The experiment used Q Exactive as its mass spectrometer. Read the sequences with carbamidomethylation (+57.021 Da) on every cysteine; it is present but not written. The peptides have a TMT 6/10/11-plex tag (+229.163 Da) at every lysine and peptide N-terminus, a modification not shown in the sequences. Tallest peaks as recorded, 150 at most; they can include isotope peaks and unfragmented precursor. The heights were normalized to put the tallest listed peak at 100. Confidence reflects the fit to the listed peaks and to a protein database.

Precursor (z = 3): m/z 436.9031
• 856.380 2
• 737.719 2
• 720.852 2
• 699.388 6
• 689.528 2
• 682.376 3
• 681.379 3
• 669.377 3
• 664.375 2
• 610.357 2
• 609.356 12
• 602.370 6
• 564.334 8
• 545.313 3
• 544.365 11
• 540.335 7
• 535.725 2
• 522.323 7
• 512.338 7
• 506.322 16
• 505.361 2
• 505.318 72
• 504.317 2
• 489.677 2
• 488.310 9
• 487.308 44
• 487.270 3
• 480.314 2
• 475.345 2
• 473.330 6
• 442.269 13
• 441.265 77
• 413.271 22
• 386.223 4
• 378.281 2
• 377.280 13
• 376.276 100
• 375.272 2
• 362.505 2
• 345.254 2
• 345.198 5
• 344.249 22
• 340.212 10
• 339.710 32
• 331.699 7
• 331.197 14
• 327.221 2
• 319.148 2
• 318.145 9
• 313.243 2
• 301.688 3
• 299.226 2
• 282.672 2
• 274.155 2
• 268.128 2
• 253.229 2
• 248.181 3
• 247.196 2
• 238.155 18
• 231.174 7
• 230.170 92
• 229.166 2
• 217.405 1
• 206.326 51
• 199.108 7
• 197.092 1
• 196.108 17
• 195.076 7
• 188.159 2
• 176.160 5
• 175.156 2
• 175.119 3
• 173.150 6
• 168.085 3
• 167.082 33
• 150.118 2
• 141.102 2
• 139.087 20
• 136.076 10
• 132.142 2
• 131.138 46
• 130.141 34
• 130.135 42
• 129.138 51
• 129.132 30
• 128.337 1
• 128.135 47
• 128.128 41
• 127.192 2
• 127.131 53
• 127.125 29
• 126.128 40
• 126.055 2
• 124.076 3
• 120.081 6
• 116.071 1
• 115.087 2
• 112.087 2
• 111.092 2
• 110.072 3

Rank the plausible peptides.
PNVS[+79.9663]PEK (99%)

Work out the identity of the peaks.
y1 376.276, y2 505.318, y3 602.370, y3(2+) 301.688, b1 327.221, b2 441.265, b3 540.335, y2-H2O 487.308, b3-H2O 522.323, b4-H3PO4 609.356, a1 299.226, a2 413.271, a3 512.338, intact tag 230.170, reporter ion 126.128, reporter ion 127.125, reporter ion 127.131, reporter ion 128.128, reporter ion 128.135, reporter ion 129.132, reporter ion 129.138, reporter ion 130.135, reporter ion 130.141, reporter ion 131.138, reporter ion iso1 132.142, intact tag iso1 231.174, y1 iso1 377.280, y1 iso2 378.281, b2 iso1 442.269, y2-H2O iso1 488.310, y2 iso1 506.322, b4-H3PO4 iso1 610.357

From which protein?
Synaptotagmin-like protein 2 (SYTL2, Q9HCH5), residues 151 to 157.

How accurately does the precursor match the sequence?
The calculated m/z comes out at 436.9037, for an error of -1.3 ppm.

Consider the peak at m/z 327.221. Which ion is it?
The ion b1 gives the peak at m/z 327.221; it corresponds to the first residue (P), charge 1+.

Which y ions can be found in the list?
y1, y2 and y3.